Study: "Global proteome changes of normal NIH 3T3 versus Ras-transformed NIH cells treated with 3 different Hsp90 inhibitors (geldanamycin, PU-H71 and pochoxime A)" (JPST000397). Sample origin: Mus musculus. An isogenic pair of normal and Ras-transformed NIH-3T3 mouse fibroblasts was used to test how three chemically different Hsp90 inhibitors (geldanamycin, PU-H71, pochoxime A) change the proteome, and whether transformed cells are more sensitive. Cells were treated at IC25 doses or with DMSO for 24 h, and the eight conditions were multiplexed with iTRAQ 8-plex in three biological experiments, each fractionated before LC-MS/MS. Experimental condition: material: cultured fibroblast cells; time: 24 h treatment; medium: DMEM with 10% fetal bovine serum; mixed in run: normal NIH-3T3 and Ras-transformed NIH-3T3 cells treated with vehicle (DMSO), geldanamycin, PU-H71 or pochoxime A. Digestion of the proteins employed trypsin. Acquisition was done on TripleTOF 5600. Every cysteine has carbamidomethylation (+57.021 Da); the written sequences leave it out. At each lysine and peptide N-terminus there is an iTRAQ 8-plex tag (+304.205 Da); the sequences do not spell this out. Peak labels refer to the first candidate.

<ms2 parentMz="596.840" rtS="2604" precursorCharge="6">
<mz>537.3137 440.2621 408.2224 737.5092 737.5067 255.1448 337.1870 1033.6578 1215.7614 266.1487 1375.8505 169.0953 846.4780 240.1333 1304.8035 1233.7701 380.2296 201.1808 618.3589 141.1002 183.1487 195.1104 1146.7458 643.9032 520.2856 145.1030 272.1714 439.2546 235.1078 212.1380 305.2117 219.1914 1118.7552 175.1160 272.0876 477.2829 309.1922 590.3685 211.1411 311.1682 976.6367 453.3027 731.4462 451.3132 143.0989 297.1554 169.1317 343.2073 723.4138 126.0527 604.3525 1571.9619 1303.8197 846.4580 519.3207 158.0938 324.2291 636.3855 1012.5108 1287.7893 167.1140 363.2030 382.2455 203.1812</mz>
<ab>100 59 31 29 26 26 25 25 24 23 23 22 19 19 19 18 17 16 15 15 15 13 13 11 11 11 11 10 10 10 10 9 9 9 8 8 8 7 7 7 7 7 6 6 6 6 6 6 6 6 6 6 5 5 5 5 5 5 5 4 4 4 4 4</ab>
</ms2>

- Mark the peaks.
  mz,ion
175.1160,y1
272.1714,y2
343.2073,y3
440.2621,y4
537.3137,y5
636.3855,y6
723.4138,y7
1012.5108,y10
737.5092,b1
453.3027,b3(2+)
976.6367,b4
1033.6578,b5
1146.7458,b6
1233.7701,b7
1304.8035,b8
1375.8505,b9
1571.9619,b11
158.0938,y1-NH3
255.1448,y2-NH3
520.2856,y5-NH3
1215.7614,b7-H2O
1287.7893,b8-NH3
643.9032,b8-H2O(2+)
141.1002,PA-CO internal
169.0953,PA internal
195.1104,PP internal
235.1078,FS internal
240.1333,PAA internal
266.1487,PPA internal
297.1554,PAAG internal
311.1682,PAAA internal
324.2291,PLL internal
337.1870,PPAA internal
363.2030,PPAP internal
408.2224,PPAAA internal
439.2546,PLLD internal
305.2117,tag ion

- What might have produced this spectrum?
  KPAAGLSAAPVPPAAAPLLDFSSDSVPPAPR (confidence 0.99)

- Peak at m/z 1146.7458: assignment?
  The peak at m/z 1146.7458 belongs to b6, i.e. the first 6 residues (KPAAGL), charge 1+.